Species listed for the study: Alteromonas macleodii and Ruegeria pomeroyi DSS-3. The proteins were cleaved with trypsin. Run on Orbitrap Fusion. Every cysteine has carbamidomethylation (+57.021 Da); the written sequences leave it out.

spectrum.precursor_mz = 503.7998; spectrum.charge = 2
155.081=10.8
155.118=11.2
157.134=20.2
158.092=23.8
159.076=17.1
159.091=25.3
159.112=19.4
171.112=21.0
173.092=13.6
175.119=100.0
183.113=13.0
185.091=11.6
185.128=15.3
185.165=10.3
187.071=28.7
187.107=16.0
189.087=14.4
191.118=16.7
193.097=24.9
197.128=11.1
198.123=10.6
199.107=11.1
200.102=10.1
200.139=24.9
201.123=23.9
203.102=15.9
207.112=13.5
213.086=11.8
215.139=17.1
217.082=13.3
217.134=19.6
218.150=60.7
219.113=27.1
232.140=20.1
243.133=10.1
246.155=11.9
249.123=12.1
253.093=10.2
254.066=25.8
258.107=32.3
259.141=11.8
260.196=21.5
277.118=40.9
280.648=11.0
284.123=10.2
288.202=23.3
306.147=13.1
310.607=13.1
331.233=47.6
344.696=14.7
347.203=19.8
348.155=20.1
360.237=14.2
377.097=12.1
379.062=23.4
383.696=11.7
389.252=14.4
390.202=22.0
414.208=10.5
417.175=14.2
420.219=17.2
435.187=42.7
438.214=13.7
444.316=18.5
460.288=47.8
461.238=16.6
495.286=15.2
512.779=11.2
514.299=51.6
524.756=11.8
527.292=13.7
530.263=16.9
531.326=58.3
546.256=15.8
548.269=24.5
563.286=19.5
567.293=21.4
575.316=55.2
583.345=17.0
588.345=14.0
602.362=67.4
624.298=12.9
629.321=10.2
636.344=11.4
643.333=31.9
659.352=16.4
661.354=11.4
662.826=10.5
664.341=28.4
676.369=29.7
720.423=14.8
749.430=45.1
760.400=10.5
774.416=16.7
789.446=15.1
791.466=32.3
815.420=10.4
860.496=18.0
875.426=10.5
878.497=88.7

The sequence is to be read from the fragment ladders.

Given a precursor m/z of 503.7998 and a charge of 2+, the neutral mass equals 1005.585 Da.

y ladder, read from the C-terminal end, beginning with water plus a proton (19.018):
y2 218.150: +199.132 = possibly A + K (order not shown)
y3 331.233: +113.083 = L/I
y4 444.316: +113.083 = L/I
y6 720.423: +276.107 = possibly E + F (order not shown)
y7 791.466: +71.043 = A
y8 878.497: +87.031 = S
What remains between the final y ion and the whole peptide (MH+)? 128.10 = K

From the N-terminus, the b series, with one proton (1.007) as its origin:
b? 563.286: +562.279 = a gap of unknown composition
b? 676.369: +113.083 = L/I
b? 789.446: +113.077 = L/I
b? 860.496: +71.050 = A
From the final b ion to the full peptide (MH+, water subtracted): 128.09 = K

Putting the steps together: KSA[276.107]LLAK. This is not a full sequence. Read L as L or I.

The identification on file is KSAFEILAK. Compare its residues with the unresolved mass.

276.107 Da is FE, whose residues add up to 276.111.
Total: 1005.586 Da calculated, 1005.585 Da from the precursor.

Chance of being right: 0.99
Marked peaks: 218.15 y_2+, 331.23 y_3+, 444.32 y_4+, 720.42 y_6+, 791.47 y_7+, 878.50 y_8+, 563.29 b_5+, 676.37 b_6+, 789.45 b_7+, 860.50 b_8+, 200.14 y_2-H2O+, 201.12 y_2-NH3+, 198.12 b_2-H2O+, 199.11 b_2-NH3+, 546.26 b_5-NH3+, 659.35 b_6-NH3+, 495.29 p-NH3++, 306.15 int. SAF, 348.16 int. AFE, 390.20 int. FEI, 435.19 int. SAFE, 461.24 int. AFEI